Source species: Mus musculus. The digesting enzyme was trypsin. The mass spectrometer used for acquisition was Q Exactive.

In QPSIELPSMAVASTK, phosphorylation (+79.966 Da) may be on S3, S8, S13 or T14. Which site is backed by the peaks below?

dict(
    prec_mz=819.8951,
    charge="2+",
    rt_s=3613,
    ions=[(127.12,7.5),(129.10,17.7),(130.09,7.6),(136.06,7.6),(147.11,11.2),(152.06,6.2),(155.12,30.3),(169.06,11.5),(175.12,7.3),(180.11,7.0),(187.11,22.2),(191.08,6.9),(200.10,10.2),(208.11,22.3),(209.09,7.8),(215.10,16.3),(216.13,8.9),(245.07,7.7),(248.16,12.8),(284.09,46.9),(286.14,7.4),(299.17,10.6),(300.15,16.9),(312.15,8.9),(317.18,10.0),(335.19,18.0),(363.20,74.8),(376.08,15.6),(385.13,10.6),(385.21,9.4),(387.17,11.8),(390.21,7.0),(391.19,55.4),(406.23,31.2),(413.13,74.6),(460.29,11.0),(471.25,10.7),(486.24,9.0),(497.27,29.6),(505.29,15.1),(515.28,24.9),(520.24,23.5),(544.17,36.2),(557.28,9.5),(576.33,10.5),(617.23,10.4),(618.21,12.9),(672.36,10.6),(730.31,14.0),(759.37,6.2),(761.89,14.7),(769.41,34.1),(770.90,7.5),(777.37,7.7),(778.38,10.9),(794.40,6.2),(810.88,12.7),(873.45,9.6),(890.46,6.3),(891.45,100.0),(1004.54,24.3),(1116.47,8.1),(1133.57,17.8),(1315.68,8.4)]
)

The site that agrees with y9 at 891.45, y10 at 1004.54 and y11 at 1133.57 is S3 and not S8. S3, not S13, is consistent with y4 at 406.23, y9 at 891.45 and y10 at 1004.54. Putting the modification on S3 matches y4 at 406.23, y9 at 891.45 and y10 at 1004.54; putting it on T14 does not. site: S3 | peptide: QPS(+79.97)IELPSMAVASTK.

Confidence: 99%
Labelled peaks:
ion	m/z
y1-H2O	129.10
y1-NH3	130.09
y1	147.11
b2-H2O	208.11
b2-NH3	209.09
y2	248.16
y3-H2O	317.18
y3	335.19
b3-NH3	376.08
int PSMA	387.17
y4	406.23
int PSMAV	486.24
y5	505.29
y6	576.33
b5-H2O	617.23
b5-NH3	618.21
b6-H2O	730.31
precursor-H3PO4^2+	770.90
y8-NH3	777.37
y8	794.40
precursor-H2O^2+	810.88
y9-H2O	873.45
y9	891.45
y10	1004.54
b10-H2O	1116.47
y11	1133.57
y13-H3PO4	1315.68